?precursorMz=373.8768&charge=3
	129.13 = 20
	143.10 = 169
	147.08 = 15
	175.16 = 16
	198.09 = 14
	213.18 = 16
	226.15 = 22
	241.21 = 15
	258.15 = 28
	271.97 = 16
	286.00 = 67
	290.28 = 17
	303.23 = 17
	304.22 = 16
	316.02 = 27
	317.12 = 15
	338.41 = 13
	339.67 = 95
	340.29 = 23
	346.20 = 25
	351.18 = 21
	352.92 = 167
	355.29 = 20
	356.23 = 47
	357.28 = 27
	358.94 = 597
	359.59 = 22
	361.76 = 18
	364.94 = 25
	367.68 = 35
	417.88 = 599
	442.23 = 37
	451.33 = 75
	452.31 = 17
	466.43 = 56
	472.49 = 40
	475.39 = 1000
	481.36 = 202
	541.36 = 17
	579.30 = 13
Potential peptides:
  [Carbamidomethyl]-IDGVVKFER - likely, 75%
Neutral mass: 1118.609 Da
Explained peaks:
143.10 → a1
226.15 → y3^2
258.15 → a2
339.67 → y5^2
417.88 → y7^2
442.23 → b4
451.33 → y3
452.31 → y3+i
475.39 → y8^2

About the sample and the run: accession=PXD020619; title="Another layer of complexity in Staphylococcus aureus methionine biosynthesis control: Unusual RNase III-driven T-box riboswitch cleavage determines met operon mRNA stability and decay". Material from Staphylococcus aureus subsp. aureus str. Newman was analysed. Sample details: strain: Newman; material: cells; medium: chemically defined medium without methionine; treatment: methionine addition after methionine deprivation; dose: 10 mM methionine; time: 60 min after methionine addition; method: Orbitrap Elite, label-free. The proteins underwent trypsin digestion. The peptide ions were fragmented by CID. Expect fragment mass errors of up to 0.5 m/z.